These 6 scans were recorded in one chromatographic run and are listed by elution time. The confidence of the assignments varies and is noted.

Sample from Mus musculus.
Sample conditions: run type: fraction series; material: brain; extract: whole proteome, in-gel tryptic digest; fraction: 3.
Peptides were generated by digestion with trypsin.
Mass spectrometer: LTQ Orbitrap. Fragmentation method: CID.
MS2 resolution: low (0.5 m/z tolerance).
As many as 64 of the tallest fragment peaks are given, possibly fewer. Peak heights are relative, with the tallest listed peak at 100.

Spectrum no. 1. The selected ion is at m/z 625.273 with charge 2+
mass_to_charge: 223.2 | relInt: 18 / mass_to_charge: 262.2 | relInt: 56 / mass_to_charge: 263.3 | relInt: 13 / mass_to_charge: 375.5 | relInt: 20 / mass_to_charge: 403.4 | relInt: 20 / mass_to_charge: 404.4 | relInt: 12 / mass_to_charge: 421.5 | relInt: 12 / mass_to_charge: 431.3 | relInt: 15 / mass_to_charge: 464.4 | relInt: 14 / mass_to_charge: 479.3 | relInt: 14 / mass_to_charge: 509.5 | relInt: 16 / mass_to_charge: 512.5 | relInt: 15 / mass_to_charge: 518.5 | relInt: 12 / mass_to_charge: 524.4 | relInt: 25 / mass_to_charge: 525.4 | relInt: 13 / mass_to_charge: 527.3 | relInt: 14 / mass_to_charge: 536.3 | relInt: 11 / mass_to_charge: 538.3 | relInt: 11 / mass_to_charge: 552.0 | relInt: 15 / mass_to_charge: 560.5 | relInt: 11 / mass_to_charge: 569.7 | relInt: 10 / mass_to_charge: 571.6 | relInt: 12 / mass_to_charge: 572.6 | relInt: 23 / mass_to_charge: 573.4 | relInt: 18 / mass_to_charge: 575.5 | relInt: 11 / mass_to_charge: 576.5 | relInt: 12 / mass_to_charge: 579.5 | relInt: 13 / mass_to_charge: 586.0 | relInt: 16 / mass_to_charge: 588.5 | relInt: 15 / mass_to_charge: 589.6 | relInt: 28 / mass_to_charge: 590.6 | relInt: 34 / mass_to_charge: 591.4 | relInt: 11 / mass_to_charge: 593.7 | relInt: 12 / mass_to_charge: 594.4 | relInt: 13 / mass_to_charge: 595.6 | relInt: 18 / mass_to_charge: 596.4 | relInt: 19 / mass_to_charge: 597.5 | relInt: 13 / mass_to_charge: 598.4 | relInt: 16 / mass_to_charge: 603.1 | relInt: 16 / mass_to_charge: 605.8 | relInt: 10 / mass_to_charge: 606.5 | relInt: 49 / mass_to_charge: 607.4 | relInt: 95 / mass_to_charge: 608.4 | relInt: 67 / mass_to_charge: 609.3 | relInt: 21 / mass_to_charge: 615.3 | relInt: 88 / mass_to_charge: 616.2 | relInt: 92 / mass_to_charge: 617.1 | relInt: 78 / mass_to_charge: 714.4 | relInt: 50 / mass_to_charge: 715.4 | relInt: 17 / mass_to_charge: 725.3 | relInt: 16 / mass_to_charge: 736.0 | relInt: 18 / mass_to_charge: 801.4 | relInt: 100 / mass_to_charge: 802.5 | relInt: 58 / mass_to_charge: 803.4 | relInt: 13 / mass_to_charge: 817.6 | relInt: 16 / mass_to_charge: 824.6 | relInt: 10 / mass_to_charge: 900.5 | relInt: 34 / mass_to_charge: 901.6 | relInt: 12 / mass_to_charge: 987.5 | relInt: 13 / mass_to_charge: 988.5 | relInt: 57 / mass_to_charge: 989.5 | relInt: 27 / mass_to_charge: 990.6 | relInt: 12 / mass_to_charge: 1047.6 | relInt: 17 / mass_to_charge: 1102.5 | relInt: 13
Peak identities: y2 +SR at 262.2, y4 +SD at 464.4, y6 +SY at 714.4, y7 +S at 801.4, y8 +V at 900.5, y9 +S at 987.5, y10 +N(deam) at 1102.5, y10++ at 552.0, b5 at 536.3, b9 at 988.5, b4-H2O at 431.3, precursor-H2O++ at 616.2, y6 isotope at 715.4, y7 isotope at 802.5, y8 isotope at 901.6, b9 isotope at 989.5
Leading candidate: FN(deam)SVSSYSDSR
Confidence: 0.99
PTMs: deamidation on N2 | Elemental formula: C52H76N14O22 | Explained intensity: 36% | Protein match: Nitric oxide synthase 1 (Nos1, Q9Z0J4) | Precursor neutral mass: 1248.531 Da

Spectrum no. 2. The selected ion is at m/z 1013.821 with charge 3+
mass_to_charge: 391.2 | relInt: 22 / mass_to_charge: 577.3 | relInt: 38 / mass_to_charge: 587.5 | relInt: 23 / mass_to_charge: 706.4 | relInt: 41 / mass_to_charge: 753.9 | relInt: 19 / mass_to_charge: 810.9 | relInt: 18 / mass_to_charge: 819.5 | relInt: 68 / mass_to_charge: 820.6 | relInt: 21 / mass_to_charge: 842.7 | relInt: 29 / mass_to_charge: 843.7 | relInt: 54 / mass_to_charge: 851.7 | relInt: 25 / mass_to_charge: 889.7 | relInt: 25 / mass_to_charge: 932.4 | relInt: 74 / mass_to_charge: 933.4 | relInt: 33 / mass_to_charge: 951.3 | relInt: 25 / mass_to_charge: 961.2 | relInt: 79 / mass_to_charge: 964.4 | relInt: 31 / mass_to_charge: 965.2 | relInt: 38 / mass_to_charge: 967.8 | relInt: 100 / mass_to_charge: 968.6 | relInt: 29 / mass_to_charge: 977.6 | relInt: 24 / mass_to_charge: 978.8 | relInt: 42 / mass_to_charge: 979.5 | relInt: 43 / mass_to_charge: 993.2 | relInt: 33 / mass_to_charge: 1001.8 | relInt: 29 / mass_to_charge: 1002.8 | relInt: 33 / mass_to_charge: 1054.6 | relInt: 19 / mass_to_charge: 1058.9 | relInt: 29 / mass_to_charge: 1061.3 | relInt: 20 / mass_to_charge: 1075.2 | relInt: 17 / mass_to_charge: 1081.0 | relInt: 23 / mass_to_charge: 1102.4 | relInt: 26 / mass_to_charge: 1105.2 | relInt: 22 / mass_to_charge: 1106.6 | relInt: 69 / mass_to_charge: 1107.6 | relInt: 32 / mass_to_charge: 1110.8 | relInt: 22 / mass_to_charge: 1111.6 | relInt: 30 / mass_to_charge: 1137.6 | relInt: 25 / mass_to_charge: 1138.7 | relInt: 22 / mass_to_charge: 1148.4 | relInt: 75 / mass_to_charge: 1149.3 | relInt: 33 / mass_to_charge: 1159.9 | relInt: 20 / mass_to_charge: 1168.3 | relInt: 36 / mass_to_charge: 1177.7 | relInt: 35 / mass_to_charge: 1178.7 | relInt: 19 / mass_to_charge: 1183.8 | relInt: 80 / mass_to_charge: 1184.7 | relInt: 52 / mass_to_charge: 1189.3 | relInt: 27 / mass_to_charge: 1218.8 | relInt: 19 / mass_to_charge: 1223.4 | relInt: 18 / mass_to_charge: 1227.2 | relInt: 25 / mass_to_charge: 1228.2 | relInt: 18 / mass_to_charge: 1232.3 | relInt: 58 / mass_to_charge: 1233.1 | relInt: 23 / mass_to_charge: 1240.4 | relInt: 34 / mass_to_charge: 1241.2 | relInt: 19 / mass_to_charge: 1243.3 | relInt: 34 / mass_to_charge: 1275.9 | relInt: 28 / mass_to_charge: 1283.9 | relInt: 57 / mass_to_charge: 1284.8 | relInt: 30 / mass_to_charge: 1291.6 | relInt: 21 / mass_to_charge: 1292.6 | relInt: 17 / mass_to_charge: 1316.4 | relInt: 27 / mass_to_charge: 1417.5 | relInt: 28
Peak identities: y3 +SER at 391.2, y5 +SV at 577.3, y6 +E at 706.4, y7 +L at 819.5, y9 +C(pam)I at 1106.6, y10 +A at 1177.7, y11 +N at 1291.6, y18++ at 1061.3, y20++ +SS at 1148.4, y21++ +A at 1183.8, y22++ +I at 1240.4, y23++ +S at 1283.9, y26+++ +SDL at 961.2, b19++ at 967.8, b20++ +C(pam) at 1054.6, b23++ +ILE at 1232.3, b24++ +S at 1275.9, b25-H2O++ at 1316.4, y7 isotope at 820.6, y9 isotope at 1107.6, y10 isotope at 1178.7
Leading candidate: ASSDLSIASSEEDKLSQNAC(pam)ILESVSER
Confidence: 0.75
Precursor neutral mass: 3038.441 Da

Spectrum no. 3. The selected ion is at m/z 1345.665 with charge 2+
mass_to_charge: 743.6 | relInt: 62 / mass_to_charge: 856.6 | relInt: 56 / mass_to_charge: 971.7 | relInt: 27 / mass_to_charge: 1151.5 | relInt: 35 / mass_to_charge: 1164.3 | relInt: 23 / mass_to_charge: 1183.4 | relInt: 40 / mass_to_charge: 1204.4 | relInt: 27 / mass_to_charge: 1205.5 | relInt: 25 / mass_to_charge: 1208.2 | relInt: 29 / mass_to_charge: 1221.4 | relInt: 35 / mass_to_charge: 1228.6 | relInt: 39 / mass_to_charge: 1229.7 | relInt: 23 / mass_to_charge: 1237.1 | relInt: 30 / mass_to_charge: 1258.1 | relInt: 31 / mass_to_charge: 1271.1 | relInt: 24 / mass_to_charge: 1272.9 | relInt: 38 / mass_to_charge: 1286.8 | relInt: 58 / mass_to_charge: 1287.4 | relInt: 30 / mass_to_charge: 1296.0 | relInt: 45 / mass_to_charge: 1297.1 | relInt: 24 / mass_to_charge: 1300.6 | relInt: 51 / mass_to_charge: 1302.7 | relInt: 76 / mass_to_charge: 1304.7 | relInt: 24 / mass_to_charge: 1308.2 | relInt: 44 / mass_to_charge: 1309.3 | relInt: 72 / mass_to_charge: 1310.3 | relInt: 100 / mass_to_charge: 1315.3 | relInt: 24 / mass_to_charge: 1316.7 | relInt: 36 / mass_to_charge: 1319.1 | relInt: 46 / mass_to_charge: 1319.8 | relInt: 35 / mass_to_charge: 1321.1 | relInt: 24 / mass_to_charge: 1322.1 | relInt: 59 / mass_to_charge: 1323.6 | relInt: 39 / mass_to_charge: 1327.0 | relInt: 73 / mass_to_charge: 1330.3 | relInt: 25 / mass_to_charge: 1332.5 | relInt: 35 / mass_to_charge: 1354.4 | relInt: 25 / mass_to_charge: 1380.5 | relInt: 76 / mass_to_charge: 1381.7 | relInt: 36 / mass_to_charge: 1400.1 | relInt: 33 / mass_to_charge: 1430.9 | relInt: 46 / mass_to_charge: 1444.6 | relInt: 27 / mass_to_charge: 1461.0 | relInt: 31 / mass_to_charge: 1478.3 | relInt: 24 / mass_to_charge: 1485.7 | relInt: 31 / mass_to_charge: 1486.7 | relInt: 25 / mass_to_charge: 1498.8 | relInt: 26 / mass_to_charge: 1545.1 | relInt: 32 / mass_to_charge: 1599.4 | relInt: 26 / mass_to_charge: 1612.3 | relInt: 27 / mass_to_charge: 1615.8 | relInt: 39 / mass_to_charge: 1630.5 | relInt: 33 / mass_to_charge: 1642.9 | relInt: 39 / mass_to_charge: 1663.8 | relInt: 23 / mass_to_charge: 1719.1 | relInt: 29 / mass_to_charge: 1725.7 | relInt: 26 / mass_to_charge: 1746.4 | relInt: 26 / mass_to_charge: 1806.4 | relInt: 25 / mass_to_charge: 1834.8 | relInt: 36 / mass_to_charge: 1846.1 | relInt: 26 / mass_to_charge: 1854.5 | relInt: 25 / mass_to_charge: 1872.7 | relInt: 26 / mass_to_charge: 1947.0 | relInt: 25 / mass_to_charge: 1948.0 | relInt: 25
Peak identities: y6 at 856.6, y7 +D at 971.7, y9 +QE at 1228.6, y11 +KE at 1485.7, b10 at 1204.4, b14 at 1719.1, b16 +DL at 1947.0, b12-NH3 at 1444.6, a11 at 1304.7, y5 or y11++ at 743.6, b10 isotope at 1205.5, y9 isotope at 1229.7, y11 isotope at 1486.7, b16 isotope at 1948.0
Leading candidate: FKDLEALEEEKEQEDLWVWPR with an M+1 precursor
Confidence: 0.80
Also possible: FKDLEALEEEKEQ(deam)EDLWVWPR [0.05]
Either deamidation, or the instrument picked a heavier isotope.
Protein match: Brevican core protein (Bcan, Q61361) | Precursor neutral mass: 2689.315 Da (M+1 peak)

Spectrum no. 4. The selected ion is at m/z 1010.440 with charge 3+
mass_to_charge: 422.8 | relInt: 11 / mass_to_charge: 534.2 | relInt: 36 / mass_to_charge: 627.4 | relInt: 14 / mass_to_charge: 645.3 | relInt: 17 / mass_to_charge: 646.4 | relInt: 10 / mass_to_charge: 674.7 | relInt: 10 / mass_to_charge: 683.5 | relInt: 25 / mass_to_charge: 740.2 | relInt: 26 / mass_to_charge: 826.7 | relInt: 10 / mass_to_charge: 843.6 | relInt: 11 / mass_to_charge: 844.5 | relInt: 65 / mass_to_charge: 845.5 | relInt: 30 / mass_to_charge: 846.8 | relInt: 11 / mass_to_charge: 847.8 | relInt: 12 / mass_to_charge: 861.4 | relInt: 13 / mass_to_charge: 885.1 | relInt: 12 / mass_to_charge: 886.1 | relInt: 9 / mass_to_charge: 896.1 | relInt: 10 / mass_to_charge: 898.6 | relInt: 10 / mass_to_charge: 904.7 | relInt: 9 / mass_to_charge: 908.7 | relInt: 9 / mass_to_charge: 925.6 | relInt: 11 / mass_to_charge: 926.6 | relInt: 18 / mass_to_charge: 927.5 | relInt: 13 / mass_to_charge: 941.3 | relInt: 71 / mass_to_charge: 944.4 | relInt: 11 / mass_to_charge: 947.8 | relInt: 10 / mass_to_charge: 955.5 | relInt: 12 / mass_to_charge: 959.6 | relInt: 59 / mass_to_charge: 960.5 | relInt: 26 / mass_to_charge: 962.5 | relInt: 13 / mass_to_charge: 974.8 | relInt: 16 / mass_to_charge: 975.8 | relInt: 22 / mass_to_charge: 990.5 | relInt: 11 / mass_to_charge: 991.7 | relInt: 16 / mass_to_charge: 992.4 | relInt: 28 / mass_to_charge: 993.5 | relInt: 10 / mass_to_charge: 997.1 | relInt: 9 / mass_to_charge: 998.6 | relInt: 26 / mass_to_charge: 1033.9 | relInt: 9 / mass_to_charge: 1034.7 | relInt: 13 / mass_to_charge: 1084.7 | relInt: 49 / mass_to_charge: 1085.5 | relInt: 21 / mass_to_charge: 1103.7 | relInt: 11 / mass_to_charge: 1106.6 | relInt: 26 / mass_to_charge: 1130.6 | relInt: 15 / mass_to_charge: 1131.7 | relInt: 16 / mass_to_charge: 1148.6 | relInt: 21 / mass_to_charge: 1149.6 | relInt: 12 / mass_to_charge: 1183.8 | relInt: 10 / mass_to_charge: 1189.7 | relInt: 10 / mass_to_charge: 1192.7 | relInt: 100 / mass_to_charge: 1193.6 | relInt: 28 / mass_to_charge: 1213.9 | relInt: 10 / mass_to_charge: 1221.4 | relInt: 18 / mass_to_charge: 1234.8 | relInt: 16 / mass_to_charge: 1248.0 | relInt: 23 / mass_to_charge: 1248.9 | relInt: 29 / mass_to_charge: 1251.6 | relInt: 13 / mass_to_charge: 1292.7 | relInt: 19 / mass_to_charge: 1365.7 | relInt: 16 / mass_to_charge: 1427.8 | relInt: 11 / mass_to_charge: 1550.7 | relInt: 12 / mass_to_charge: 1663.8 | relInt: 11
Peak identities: y4 at 534.2, y7 +PNV at 844.5, y7++ at 422.8, y8 +D at 959.6, y9 +F at 1106.6, y10 +D at 1221.4, y12 +GS at 1365.7, y12++ at 683.5, y13++ +L at 740.2, y17++ at 941.3, y18++ +W at 1033.9, y19++ +T at 1084.7, y21++ +SE at 1192.7, y23++ +TV at 1292.7, b6 at 645.3, b9 +SET at 962.5, b10 +W at 1148.6, b14 at 1550.7, b15 +L at 1663.8, b17++ +GS at 904.7, b23++ at 1248.0, b26++ +DED at 1427.8, b6-H2O at 627.4, b10-H2O at 1130.6, b22-H2O++ at 1189.7, b8 or b16++ at 861.4, y7 isotope at 845.5, y8 isotope at 960.5, b10 isotope at 1149.6
Leading candidate: DISETVSETWSTDVLGSDFDPNVDEDR with an M+1 precursor
Confidence: 0.90
PTMs: none | Elemental formula: C127H190N32O54 | Explained intensity: 61% | Protein match: GTPase-activating protein and VPS9 domain-containing protein 1 (Gapvd1, Q6PAR5) | Precursor neutral mass: 3028.298 Da (M+1 peak)

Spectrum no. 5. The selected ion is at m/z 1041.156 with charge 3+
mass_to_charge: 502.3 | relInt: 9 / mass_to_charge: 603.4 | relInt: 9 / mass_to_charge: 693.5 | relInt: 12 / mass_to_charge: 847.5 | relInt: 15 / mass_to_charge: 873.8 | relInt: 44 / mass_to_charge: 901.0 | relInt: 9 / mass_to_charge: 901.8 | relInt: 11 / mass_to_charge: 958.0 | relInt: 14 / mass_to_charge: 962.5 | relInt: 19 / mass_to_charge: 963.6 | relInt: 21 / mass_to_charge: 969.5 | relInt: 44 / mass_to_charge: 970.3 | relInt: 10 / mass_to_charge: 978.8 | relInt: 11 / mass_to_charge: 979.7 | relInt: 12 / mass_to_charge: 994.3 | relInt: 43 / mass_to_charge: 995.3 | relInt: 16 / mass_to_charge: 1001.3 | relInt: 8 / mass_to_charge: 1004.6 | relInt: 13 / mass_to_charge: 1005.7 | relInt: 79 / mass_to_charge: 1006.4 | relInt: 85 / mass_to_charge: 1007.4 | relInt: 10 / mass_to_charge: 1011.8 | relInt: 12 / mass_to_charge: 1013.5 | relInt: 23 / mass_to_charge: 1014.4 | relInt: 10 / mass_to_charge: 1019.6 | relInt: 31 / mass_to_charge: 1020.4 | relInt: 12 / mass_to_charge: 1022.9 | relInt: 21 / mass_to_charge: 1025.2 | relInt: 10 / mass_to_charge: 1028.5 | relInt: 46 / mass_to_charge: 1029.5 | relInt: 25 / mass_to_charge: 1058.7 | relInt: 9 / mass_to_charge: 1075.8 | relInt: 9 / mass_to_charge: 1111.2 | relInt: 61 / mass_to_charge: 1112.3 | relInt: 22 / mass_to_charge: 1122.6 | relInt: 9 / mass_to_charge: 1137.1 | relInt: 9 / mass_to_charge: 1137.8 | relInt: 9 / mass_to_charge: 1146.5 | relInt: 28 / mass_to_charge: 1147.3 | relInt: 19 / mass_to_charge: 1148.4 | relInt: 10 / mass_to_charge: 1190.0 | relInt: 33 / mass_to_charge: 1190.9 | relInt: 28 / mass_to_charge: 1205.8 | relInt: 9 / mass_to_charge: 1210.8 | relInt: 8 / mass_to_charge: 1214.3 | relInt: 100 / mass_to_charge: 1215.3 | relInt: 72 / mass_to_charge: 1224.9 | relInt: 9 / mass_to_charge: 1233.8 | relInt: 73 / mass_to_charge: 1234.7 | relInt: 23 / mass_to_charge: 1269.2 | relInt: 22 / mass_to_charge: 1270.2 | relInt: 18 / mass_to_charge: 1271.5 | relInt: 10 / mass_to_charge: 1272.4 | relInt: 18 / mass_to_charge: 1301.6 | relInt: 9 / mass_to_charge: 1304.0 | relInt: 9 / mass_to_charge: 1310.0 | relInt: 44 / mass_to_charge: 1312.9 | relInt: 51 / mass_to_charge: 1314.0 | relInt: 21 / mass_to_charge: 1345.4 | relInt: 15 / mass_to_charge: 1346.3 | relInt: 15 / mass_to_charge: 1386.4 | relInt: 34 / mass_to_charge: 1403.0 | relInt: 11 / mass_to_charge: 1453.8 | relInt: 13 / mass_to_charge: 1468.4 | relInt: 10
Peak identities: y4 at 502.3, y5 +T at 603.4, y7 +ML at 847.5, y8 +D at 962.5, y9 +L at 1075.8, y15++ at 901.0, y16++ +W at 994.3, y20++ at 1214.3, y21++ +D at 1271.5, y22++ +M(ox) at 1345.4, y23++ +D at 1403.0, y24+++ +T at 969.5, b17++ at 1022.9, b19++ +LD at 1137.1, b22++ +MLT at 1310.0
Leading candidate: LTTDM(ox)DPSQQWC(cam)SDLHLLDMLTPTER with an M+2 precursor
Confidence: 0.70
Also possible: LTTDM(ox)DPSQQ(deam)WC(cam)SDLHLLDMLTPTER with an M+1 precursor [0.10]; LTTDM(ox)DPSQ(deam)QWC(cam)SDLHLLDMLTPTER with an M+1 precursor [0.10]
Either deamidation, or the instrument picked a heavier isotope.
Protein match: Intersectin-1 (Itsn1, Q9Z0R4) | Precursor neutral mass: 3120.446 Da (M+2 peak)

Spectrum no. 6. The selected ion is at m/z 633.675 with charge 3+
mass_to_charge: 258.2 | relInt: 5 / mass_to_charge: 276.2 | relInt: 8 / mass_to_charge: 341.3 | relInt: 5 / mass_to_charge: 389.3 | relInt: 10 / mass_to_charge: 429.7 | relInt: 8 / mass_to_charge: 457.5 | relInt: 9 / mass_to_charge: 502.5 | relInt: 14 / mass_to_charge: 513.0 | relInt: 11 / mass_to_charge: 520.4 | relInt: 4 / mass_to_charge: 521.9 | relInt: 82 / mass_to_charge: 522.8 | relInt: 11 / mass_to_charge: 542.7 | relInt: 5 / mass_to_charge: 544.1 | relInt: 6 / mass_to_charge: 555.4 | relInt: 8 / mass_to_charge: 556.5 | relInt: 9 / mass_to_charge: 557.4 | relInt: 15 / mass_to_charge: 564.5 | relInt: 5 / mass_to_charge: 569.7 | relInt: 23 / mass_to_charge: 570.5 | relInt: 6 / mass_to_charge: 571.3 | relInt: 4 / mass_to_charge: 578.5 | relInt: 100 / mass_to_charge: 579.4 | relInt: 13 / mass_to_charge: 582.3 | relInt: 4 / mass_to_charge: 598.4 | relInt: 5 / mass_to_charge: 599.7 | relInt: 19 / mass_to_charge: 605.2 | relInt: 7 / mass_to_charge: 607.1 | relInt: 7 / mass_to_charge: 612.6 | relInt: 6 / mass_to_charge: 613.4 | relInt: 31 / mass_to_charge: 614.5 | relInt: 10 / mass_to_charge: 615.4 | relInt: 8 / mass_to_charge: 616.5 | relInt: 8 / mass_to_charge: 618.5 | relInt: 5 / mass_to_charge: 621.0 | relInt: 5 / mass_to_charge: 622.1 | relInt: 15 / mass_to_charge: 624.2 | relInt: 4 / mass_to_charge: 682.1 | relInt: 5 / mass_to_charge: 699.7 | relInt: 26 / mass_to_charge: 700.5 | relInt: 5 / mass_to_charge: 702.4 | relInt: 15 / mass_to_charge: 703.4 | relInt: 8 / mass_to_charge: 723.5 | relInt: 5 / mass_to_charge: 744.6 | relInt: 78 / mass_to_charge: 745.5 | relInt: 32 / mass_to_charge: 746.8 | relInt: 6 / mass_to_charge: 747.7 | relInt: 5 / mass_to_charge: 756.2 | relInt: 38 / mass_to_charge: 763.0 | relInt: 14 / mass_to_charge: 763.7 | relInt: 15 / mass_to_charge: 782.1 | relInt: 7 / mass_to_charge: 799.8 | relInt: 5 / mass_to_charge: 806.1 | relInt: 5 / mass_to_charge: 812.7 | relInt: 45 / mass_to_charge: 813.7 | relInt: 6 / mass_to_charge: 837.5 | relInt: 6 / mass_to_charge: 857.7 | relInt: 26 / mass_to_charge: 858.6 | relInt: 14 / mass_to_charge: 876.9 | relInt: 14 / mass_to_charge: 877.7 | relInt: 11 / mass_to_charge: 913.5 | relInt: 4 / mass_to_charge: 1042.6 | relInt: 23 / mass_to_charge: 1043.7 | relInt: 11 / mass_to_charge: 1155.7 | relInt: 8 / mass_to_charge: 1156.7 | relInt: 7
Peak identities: no assignments
Leading candidate: not identified
Precursor neutral mass: 1898.003 Da